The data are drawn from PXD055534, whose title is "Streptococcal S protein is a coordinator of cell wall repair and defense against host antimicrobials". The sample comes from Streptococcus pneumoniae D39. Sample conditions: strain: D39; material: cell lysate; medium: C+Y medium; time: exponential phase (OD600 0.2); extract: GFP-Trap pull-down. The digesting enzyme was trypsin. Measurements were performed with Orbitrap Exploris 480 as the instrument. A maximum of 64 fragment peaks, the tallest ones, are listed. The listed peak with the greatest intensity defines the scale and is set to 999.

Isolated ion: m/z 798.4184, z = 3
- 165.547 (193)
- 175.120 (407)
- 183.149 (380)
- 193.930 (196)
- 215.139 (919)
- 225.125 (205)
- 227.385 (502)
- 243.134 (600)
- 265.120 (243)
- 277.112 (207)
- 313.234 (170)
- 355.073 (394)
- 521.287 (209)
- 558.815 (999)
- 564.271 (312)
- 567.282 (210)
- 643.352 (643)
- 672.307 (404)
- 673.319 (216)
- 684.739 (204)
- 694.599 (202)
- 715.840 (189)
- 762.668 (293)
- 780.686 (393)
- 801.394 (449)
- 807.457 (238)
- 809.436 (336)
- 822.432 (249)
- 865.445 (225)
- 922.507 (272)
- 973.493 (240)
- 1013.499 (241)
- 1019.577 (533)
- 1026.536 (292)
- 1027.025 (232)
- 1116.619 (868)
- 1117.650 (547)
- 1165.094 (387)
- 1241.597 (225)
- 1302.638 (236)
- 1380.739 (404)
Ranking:
1. ELVSGYQHVYTPPLASVELYK | very likely
Modifications: none | Calculated mass: 2392.2315 Da | Precursor error: +0.8 ppm | Intensity explained: 39% | Order taken from the database: E1-L2, S4-V9, Y10-T11, A15-K21
Annotation:
- 165.547 (193) "none"
- 175.120 (407) "none"
- 183.149 (380) "none"
- 193.930 (196) "none"
- 215.139 (919) "a2+"
- 225.125 (205) "b2-H2O+"
- 227.385 (502) "none"
- 243.134 (600) "b2+"
- 265.120 (243) "none"
- 277.112 (207) "none"
- 313.234 (170) "none"
- 355.073 (394) "none"
- 521.287 (209) "none"
- 558.815 (999) "y10++"
- 564.271 (312) "none"
- 567.282 (210) "none"
- 643.352 (643) "none"
- 672.307 (404) "none"
- 673.319 (216) "none"
- 684.739 (204) "none"
- 694.599 (202) "none"
- 715.840 (189) "none"
- 762.668 (293) "none"
- 780.686 (393) "none"
- 801.394 (449) "none"
- 807.457 (238) "none"
- 809.436 (336) "y7+"
- 822.432 (249) "none"
- 865.445 (225) "none"
- 922.507 (272) "y8+"
- 973.493 (240) "none"
- 1013.499 (241) "b9+"
- 1019.577 (533) "y9+"
- 1026.536 (292) "y18++"
- 1027.025 (232) "none"
- 1116.619 (868) "y10+"
- 1117.650 (547) "none"
- 1165.094 (387) "none"
- 1241.597 (225) "none"
- 1302.638 (236) "none"
- 1380.739 (404) "y12+"